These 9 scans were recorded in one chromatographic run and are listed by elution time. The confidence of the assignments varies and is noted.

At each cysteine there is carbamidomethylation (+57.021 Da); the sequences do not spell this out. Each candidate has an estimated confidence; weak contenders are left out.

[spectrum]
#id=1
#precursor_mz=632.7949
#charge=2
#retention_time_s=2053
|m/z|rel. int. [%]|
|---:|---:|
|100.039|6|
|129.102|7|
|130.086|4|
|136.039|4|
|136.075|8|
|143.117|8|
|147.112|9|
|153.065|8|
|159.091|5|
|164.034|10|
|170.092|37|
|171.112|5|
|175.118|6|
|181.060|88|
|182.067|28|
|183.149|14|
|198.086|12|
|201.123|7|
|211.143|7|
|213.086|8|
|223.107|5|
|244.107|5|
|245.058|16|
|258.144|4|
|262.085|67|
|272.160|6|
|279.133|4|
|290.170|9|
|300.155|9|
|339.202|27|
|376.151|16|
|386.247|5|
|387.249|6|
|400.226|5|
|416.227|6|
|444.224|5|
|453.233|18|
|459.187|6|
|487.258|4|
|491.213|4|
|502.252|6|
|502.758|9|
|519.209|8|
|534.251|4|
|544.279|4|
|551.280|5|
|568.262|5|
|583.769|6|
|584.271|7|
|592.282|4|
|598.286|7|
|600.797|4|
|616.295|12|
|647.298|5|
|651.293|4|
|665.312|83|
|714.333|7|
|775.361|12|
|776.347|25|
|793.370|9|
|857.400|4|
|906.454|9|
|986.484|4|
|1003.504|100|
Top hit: NM(+15.99)PLQPDYE(+14.02)K
Confidence: 0.90
Ion assignments:
* 147.112 = y1
* 290.170 = y2
* 453.233 = y3
* 568.262 = y4
* 665.312 = y5
* 793.370 = y6
* 906.454 = y7
* 1003.504 = y8
* 502.252 = y8 2+
* 262.085 = b2
* 129.102 = y1-H2O
* 130.086 = y1-NH3
* 272.160 = y2-H2O
* 647.298 = y5-H2O
* 775.361 = y6-H2O
* 776.347 = y6-NH3
* 986.484 = y8-NH3
* 198.086 = b2-CH4SO
* 245.058 = b2-NH3
* 600.797 = precursor-CH4SO 2+
* 183.149 = int(PL-CO)
* 211.143 = int(PL)
* 213.086 = int(PD)
* 339.202 = int(PLQ)
* 376.151 = int(PDY)
* 519.209 = int(PDYE(+14.02))
* 551.280 = int(PLQPD)
* 136.075 = imm Y

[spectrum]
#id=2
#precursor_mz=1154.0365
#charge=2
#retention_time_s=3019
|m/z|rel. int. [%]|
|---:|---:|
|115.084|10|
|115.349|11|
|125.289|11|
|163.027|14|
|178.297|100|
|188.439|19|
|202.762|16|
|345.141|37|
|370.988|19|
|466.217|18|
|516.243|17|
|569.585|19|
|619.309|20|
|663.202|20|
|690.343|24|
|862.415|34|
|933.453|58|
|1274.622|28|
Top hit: ETSEQVTDAANQVATAAADQSAK as its M+1 isotope
Confidence: 0.60
Other possibilities: something else, 0.40
Ion assignments:
* 619.309 = y6
* 690.343 = y7
* 862.415 = y9
* 933.453 = y10
* 1274.622 = y13

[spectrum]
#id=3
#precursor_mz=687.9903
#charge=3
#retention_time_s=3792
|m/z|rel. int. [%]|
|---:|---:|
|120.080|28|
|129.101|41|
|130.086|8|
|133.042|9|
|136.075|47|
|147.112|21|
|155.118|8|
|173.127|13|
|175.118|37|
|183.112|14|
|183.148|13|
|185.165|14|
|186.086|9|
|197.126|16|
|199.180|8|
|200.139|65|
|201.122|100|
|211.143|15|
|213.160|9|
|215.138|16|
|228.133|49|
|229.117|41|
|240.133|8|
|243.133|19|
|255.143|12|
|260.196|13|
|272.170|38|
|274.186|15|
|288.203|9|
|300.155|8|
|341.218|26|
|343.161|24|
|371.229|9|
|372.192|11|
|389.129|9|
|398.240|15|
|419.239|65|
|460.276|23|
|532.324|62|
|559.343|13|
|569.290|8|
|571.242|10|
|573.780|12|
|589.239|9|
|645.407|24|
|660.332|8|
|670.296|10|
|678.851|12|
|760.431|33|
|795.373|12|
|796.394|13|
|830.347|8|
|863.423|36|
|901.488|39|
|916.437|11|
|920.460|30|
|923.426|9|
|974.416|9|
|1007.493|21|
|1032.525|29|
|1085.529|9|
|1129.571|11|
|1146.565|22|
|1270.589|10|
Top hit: NLITDGPNDNSCDIIFPR as its M+1 isotope
Confidence: 0.75
Other possibilities: NLITDGPN(+0.98)DNSCDIIFPR, 0.15; NLITDGPNDN(+0.98)SCDIIFPR, 0.10
A deamidated peptide is hard to tell from a heavier isotope of the unmodified one.
Source protein: Abortive phage infection protein C-terminal domain-containing protein (MMP0481, Q6LZZ2)
Ion assignments under the best match:
* 175.118 = y1
* 272.170 = y2
* 419.239 = y3
* 532.324 = y4
* 645.407 = y5
* 760.431 = y6
* 920.460 = y7
* 1007.493 = y8
* 228.133 = b2
* 341.218 = b3
* 255.143 = y2-NH3
* 200.139 = a2
* 120.080 = imm F
* 133.042 = imm C(cam)

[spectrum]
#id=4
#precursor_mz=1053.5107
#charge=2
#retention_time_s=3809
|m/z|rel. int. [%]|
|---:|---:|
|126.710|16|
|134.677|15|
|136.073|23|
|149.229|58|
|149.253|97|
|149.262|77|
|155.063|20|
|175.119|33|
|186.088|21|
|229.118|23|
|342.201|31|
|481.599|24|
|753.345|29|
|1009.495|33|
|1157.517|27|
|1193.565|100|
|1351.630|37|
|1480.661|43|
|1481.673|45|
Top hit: LDIANVEGTPSE(+14.02)IFNDTEK
Confidence: 0.35
Other possibilities: something else, 0.65
Ion assignments:
* 753.345 = y6
* 1193.565 = y10
* 1351.630 = y12
* 1480.661 = y13
* 229.118 = b2
* 342.201 = b3
* 1481.673 = y13 iso1

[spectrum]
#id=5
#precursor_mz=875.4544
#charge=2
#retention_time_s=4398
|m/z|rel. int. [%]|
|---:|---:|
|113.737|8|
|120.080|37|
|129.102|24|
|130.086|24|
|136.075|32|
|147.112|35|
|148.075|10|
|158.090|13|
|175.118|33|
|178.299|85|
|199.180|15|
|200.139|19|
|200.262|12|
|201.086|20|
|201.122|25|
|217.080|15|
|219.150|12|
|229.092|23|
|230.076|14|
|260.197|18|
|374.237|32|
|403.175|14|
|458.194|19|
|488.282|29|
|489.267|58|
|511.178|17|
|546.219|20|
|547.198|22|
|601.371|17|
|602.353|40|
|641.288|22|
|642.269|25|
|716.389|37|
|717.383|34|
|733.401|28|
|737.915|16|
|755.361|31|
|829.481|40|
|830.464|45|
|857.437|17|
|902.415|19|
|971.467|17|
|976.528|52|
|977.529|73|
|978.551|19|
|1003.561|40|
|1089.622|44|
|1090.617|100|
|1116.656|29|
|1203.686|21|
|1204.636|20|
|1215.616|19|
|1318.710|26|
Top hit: TGNGTDILFLDIN(+0.98)NIK as its M+1 isotope
Confidence: 0.70
Other possibilities: TGNGTDILFLDINN(+0.98)IK as its M+1 isotope, 0.10; TGN(+0.98)GTDILFLDINNIK as its M+1 isotope, 0.10
Source protein: Abortive phage infection protein C-terminal domain-containing protein (MMP0481, Q6LZZ2)
Ion assignments under the best match:
* 147.112 = y1
* 260.197 = y2
* 374.237 = y3
* 489.267 = y4
* 602.353 = y5
* 717.383 = y6
* 830.464 = y7
* 977.529 = y8
* 1090.617 = y9
* 1203.686 = y10
* 1318.710 = y11
* 546.219 = b6
* 129.102 = y1-H2O
* 130.086 = y1-NH3
* 641.288 = b7-H2O
* 642.269 = b7-NH3
* 755.361 = b8-NH3
* 902.415 = b9-NH3
* 217.080 = int(TD)
* 229.092 = int(GNG)
* 230.076 = int(N(+0.98)N)
* 120.080 = imm F

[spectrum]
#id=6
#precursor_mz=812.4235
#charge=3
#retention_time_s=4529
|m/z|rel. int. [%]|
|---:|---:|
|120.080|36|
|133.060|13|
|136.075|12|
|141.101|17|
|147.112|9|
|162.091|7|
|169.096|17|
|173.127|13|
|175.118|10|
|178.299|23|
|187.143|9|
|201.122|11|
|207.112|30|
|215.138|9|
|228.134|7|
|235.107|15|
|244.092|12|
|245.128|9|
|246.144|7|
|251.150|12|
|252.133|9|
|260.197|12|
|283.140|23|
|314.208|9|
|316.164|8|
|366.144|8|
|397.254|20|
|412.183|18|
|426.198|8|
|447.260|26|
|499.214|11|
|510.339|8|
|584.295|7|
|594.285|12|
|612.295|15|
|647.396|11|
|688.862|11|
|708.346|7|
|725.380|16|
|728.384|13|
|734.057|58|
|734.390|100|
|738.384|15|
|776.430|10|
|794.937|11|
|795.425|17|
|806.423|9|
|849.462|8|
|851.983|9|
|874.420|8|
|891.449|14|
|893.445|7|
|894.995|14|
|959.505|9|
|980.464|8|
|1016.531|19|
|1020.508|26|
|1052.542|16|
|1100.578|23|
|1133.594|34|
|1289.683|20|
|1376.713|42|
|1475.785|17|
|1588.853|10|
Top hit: FSPANESILVSGVLEDEHIHLK as its M+1 isotope
Confidence: 0.99
Ion assignments:
* 147.112 = y1
* 260.197 = y2
* 397.254 = y3
* 510.339 = y4
* 647.396 = y5
* 776.430 = y6
* 1020.508 = y8
* 1133.594 = y9
* 1289.683 = y11
* 1376.713 = y12
* 688.862 = y12 2+
* 1475.785 = y13
* 738.384 = y13 2+
* 1588.853 = y14
* 794.937 = y14 2+
* 894.995 = y16 2+
* 959.505 = y17 2+
* 1016.531 = y18 2+
* 1100.578 = y20 2+
* 734.057 = y20 3+
* 235.107 = b2
* 207.112 = a2
* 806.423 = precursor-NH3 3+
* 283.140 = int(PAN)
* 314.208 = int(SIL)
* 412.183 = int(PANE)
* 499.214 = int(PANES)
* 612.295 = int(PANESI)
* 120.080 = imm F
* 734.390 = y20 3+ iso1

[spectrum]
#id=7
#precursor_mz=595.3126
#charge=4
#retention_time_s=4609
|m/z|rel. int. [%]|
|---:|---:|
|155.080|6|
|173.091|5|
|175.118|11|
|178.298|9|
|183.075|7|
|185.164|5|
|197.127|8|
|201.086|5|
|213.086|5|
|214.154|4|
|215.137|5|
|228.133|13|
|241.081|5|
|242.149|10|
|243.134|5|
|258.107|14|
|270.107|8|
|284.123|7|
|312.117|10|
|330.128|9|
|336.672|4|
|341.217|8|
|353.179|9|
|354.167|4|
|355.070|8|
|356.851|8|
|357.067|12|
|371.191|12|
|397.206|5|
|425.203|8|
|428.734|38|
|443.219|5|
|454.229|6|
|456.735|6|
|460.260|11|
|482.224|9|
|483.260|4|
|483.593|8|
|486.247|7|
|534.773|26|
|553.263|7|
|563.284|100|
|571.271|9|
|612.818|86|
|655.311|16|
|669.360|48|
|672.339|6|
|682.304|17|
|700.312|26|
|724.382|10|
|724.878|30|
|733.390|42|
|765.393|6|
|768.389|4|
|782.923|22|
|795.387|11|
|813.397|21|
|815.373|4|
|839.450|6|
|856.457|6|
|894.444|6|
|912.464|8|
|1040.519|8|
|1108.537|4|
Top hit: EAELQEIVQLVGPDALPDRER as its M+1 isotope
Confidence: 0.99
Source protein: A-type ATP synthase subunit A (atpA, Q6LYE7)
Ion assignments:
* 175.118 = y1
* 460.260 = y3
* 672.339 = y5
* 336.672 = y5 2+
* 856.457 = y7
* 428.734 = y7 2+
* 486.247 = y8 2+
* 534.773 = y9 2+
* 356.851 = y9 3+
* 563.284 = y10 2+
* 612.818 = y11 2+
* 669.360 = y12 2+
* 733.390 = y13 2+
* 782.923 = y14 2+
* 201.086 = b2
* 330.128 = b3
* 571.271 = b5
* 700.312 = b6
* 813.397 = b7
* 912.464 = b8
* 1040.519 = b9
* 655.311 = y5-NH3
* 768.389 = y6-NH3
* 1108.537 = y10-NH3
* 724.382 = y13-H2O 2+
* 724.878 = y13-NH3 2+
* 183.075 = b2-H2O
* 312.117 = b3-H2O
* 425.203 = b4-H2O
* 553.263 = b5-H2O
* 682.304 = b6-H2O
* 795.387 = b7-H2O
* 173.091 = a2
* 155.080 = int(GP)
* 213.086 = int(PD)
* 214.154 = int(LQ-CO)
* 215.137 = int(EL-CO)
* 228.133 = int(VQ)
* 242.149 = int(LQ)
* 243.134 = int(EL)
* 258.107 = int(QE)
* 270.107 = int(GPD)
* 284.123 = int(PDA)
* 341.217 = int(IVQ)
* 353.179 = int(ELQ-H2O)
* 371.191 = int(ELQ)
* 397.206 = int(PDAL)

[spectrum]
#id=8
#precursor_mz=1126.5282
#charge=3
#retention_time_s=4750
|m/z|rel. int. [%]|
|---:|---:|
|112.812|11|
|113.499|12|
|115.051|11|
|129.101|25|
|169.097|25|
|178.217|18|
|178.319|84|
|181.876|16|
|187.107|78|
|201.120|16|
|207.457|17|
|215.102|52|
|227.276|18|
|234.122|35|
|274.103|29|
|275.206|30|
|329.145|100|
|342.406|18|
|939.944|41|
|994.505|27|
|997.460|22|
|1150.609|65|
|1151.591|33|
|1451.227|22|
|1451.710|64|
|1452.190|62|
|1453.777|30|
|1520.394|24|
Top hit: DVNFPATVSIN(+0.98)AQGQDCYFVGVVYDLNDKK
Confidence: 0.35
Other possibilities: DVNFPATVSINAQ(+0.98)GQDCYFVGVVYDLNDKK, 0.10; DVNFPATVSINAQGQ(+0.98)DCYFVGVVYDLNDKK, 0.10; something else, 0.45
Ion assignments under the best match:
* 275.206 = y2
* 994.505 = y8
* 1150.609 = y10
* 1451.710 = y26 2+
* 215.102 = b2
* 329.145 = b3
* 129.101 = y1-H2O
* 187.107 = a2
* 169.097 = int(PA)

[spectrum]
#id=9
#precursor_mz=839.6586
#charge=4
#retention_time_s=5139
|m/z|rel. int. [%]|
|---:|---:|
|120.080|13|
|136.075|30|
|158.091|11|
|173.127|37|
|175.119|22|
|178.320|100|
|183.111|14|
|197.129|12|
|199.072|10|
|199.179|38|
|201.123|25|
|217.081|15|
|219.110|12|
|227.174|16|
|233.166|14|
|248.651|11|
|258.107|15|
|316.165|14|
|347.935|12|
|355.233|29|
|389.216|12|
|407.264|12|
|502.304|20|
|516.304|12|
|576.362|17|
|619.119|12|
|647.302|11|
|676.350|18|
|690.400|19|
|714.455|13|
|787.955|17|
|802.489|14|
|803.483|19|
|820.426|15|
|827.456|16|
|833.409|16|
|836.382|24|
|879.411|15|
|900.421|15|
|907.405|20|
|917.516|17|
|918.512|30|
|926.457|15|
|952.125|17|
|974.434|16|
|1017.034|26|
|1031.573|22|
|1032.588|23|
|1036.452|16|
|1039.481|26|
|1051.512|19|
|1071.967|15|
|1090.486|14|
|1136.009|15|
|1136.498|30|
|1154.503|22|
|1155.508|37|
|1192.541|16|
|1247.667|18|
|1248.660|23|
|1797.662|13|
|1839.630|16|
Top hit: LLQFIVQELENNNLRPM(+15.99)SYEACCEIVR as its M+1 isotope
Confidence: 0.90
Ion assignments:
* 175.119 = y1
* 516.304 = y4
* 676.350 = y5
* 836.382 = y6
* 907.405 = y7
* 1036.452 = y8
* 900.421 = y14 2+
* 1136.009 = y18 2+
* 1192.541 = y19 2+
* 227.174 = b2
* 355.233 = b3
* 502.304 = b4
* 714.455 = b6
* 158.091 = y1-NH3
* 199.179 = a2
* 389.216 = int(LQF)
* 120.080 = imm F
* 136.075 = imm Y

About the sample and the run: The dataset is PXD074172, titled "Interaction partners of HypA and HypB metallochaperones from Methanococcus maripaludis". The specimen is from Methanococcus maripaludis. Recorded for this sample: material: Strep-Tactin affinity-purified protein complexes. Digestion was done with trypsin. Data were collected on Orbitrap Fusion Lumos.